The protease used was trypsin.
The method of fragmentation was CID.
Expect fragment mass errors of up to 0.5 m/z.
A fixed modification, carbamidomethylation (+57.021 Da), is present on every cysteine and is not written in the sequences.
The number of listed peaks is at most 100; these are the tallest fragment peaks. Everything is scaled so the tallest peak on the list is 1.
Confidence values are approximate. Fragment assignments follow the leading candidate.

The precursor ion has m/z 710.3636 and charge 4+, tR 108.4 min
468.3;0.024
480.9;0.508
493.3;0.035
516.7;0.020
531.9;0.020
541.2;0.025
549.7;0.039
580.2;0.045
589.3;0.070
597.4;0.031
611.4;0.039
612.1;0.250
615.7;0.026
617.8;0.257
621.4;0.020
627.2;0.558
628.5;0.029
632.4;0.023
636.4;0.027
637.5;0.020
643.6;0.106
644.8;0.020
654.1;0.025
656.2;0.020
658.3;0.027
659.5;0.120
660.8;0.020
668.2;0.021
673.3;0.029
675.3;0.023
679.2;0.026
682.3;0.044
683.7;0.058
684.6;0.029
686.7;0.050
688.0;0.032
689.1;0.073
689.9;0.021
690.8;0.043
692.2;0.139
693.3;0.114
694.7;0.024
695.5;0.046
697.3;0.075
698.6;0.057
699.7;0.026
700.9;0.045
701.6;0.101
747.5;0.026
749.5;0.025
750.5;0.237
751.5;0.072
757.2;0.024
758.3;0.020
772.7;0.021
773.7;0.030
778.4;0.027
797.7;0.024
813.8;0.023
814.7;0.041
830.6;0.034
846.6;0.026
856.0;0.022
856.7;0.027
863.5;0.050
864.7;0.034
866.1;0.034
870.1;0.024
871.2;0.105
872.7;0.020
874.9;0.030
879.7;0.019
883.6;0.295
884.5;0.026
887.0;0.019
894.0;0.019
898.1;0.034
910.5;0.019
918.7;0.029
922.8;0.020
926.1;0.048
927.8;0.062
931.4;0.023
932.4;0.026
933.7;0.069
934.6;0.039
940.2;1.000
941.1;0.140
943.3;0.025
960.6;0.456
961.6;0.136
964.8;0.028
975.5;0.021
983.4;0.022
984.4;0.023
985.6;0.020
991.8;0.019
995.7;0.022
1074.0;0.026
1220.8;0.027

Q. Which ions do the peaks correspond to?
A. 750.5 y6, 863.5 y7 +L, 960.6 y8 +P, 480.9 y8++, 871.2 y15++, 883.6 b16++, 940.2 b17++ +I, 627.2 b17+++, 659.5 b18+++ +P, 751.5 y6 isotope, 864.7 y7 isotope, 961.6 y8 isotope

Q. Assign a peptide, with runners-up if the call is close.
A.
- AHGNETYVLLNNTSHNIPLGWFNVK [almost certain, 99%]

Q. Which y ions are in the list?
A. y6, y7, y8 and y15.